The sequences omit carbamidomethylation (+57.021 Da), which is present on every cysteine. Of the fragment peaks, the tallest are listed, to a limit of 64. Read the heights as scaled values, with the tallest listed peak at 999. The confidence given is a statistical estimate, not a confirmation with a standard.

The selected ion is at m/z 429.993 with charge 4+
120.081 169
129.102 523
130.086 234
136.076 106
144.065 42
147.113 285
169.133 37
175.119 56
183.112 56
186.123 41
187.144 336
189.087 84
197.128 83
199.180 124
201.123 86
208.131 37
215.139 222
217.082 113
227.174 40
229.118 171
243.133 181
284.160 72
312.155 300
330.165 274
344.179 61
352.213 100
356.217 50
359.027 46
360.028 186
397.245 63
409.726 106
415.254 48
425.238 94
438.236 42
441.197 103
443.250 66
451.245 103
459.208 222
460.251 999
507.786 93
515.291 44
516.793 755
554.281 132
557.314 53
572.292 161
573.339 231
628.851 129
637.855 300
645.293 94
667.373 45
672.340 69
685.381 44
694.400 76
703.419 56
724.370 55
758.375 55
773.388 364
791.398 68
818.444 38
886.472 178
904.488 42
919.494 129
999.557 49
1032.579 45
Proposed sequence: IDTIEIITDRQSGKK
P(correct): 99%
Theoretical neutral mass: 1715.9418 Da; Bond coverage: 10 of 14; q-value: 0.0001; Protein match: Heterogeneous nuclear ribonucleoproteins A2/B1 (HNRNPA2B1, P22626); Residues: 138-152; Observed mass: 1715.943 Da; Order taken from the database: I1-D2, Q11-K14
Peak assignments: 147.113 y1, 183.112 y5+++, 703.419 y6, 352.213 y6++, 818.444 y7, 409.726 y7++, 919.494 y8, 460.251 y8++, 1032.579 y9, 516.793 y9++, 573.339 y10++, 637.855 y11++, 694.400 y12++, 229.118 b2, 330.165 b3, 443.250 b4, 572.292 b5, 685.381 b6, 129.102 y1-H2O, 130.086 y1-NH3, 451.245 y8-H2O++, 507.786 y9-H2O++, 628.851 y11-H2O++, 312.155 b3-H2O, 425.238 b4-H2O, 554.281 b5-H2O, 201.123 a2, 415.254 a4, 186.123 int GK, 187.144 int TI-CO, 189.087 int DT-CO, 197.128 int TI-H2O, 199.180 int II-CO, 215.139 int TI, 217.082 int DT, 227.174 int II, 243.133 int IE, 344.179 int TIE, 356.217 int IEI, 459.208 int DTIE

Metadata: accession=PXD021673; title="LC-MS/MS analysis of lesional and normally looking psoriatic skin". The specimen is from Homo sapiens. Recorded for this sample: material: healthy skin; clinical group: healthy volunteer. The digesting enzyme was trypsin. Instrument: Q Exactive (fragmentation by HCD).